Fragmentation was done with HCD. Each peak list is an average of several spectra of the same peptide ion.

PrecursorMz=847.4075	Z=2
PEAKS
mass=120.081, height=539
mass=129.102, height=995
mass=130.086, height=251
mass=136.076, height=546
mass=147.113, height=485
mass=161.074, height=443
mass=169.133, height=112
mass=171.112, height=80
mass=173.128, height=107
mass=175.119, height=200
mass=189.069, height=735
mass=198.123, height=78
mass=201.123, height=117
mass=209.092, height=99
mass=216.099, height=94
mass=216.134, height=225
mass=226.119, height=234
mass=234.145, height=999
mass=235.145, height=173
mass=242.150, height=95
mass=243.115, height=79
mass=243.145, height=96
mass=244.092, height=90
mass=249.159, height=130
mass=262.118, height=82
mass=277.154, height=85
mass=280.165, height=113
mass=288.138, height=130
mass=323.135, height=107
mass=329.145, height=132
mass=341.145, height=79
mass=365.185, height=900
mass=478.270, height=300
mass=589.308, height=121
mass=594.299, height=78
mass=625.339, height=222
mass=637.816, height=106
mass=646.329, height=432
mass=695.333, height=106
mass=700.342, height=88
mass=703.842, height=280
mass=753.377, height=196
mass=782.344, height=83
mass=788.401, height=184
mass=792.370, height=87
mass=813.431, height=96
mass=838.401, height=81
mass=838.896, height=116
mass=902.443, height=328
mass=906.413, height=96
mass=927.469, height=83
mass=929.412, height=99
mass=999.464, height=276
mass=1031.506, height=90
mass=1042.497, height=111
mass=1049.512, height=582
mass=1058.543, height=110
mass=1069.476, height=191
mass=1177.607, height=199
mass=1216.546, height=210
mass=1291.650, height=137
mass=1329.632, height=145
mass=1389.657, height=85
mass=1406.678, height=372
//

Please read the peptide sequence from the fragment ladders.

A precursor at m/z 847.4075 with charge 2+ means a neutral mass of 1692.800 Da.

y ladder, read from the C-terminal end, beginning with water plus a proton (19.018):
y1 147.113: +128.095 = K
y2 234.145: +87.032 = S
y3 365.185: +131.040 = M
y4 478.270: +113.085 = L/I
y5 625.339: +147.069 = F
y6 788.401: +163.062 = Y
y7 902.443: +114.042 = N
y8 1049.512: +147.069 = F
y9 1177.607: +128.095 = K
y10 1291.650: +114.043 = N
y11 1406.678: +115.028 = tentatively D
Remaining mass between the last y ion and MH+: 287.13 = a gap that could be M + R, or T + W

Reading the b ions from the N-terminus, with a proton (1.007) as the start:
b2 189.069: +188.062 = a gap that could be G + M, or S + T
b3 288.138: +99.069 = V
b ion 792.370: +504.232 = a stretch that the mass alone does not identify
b ion 906.413: +114.043 = N
b ion 1069.476: +163.063 = Y
b ion 1216.546: +147.070 = F
b ion 1329.632: +113.086 = L/I
Last b -> MH+ - H2O (whole peptide): 346.17 = a stretch that the mass alone does not identify

Together the steps give (188.062 Da)V(115.028 Da)NKFNYFLMSK, with each open stretch written as its mass. I and L are not distinguished.

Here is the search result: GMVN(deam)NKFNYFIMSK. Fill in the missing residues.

188.062 Da is GM, whose residues add up to 188.062.
115.028 Da is N(deam), whose residues add up to 115.027.
Its calculated mass is 1692.800 Da, and the precursor gives 1692.800.

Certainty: 98%
Ions assigned:
ion	m/z
y2	234.145
y1-H2O	129.102
y3	365.185
b2	189.069
y8	1049.512
imm. Y	136.076
imm. F	120.081
y1	147.113
a2	161.074
y10++	646.329
y11	1406.678
y7	902.443
y4	478.270
y11++	703.842
y1-NH3	130.086
y2-H2O	216.134
y5	625.339
b10	1216.546
y9	1177.607
y12++	753.377
b9	1069.476
y6	788.401
y2 isotope	235.145
b11	1329.632
y10	1291.650
VN(deam)N internal	329.145
b3	288.138
y9++	589.308
parent-NH3++	838.896
y10-NH3++	637.816
y11-NH3++	695.333
b8	906.413
NK internal	243.145
y8-H2O	1031.506
b7	792.370
y11-NH3	1389.657
FN internal	262.118
parent-H2O++	838.401